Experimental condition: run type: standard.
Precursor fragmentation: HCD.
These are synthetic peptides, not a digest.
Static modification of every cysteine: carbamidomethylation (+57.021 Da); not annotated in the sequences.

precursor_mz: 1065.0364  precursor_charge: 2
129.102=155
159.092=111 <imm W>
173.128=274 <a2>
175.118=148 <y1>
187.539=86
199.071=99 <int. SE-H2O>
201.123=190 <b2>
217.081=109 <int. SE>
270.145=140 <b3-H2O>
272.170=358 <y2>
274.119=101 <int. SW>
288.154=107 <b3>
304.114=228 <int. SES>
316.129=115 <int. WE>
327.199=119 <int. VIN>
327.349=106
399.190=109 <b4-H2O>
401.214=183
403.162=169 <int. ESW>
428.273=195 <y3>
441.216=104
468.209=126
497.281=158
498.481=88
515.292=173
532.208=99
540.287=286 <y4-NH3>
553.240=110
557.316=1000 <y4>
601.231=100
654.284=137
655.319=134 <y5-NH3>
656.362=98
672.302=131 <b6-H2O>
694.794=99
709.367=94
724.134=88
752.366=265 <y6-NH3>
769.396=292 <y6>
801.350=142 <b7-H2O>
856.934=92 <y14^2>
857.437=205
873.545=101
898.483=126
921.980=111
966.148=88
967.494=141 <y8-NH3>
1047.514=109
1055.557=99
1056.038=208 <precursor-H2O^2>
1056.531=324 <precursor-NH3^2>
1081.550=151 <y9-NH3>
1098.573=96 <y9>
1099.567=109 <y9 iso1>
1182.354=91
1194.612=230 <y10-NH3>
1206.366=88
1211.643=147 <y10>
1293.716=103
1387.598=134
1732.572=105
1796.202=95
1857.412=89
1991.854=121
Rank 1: SLSESWEVINSKPDERPR
Assignment confidence: 0.99
Modifications: none | Chemical formula: C91H145N27O32 | Bond coverage: 10 of 17 | Measured neutral mass: 2128.058 Da